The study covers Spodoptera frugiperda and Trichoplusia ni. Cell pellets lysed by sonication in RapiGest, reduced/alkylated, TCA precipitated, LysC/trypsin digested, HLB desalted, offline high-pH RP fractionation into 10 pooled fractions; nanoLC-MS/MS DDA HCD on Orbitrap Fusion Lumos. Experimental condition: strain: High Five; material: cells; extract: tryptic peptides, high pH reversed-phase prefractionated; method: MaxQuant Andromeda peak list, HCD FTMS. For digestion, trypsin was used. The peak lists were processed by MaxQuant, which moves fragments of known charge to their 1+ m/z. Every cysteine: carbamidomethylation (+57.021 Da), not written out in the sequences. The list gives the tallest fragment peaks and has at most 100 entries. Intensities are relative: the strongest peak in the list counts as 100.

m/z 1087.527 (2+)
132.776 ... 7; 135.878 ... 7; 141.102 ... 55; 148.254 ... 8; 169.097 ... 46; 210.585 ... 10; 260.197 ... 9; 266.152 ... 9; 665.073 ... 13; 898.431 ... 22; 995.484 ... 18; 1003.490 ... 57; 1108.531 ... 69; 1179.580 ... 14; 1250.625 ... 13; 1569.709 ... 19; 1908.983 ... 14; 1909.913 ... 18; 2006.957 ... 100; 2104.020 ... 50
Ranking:
1. APPPLESMTAAPFCVTDELK, high, 90%
Theoretical neutral mass: 2173.0435 Da
Bonds covered: 7 of 19
From protein: E3 ubiquitin-protein ligase RNF25 (LOC113501800, A0A7E5WEL0)
Location: 203-222
Interpreted peaks: 260.197 is y2+; 1108.531 is y9+; 1179.580 is y10+; 1250.625 is y11+; 1569.709 is y14+; 1003.490 is y18++; 169.097 is b2+; 266.152 is b3+; 995.484 is b10+; 141.102 is a2+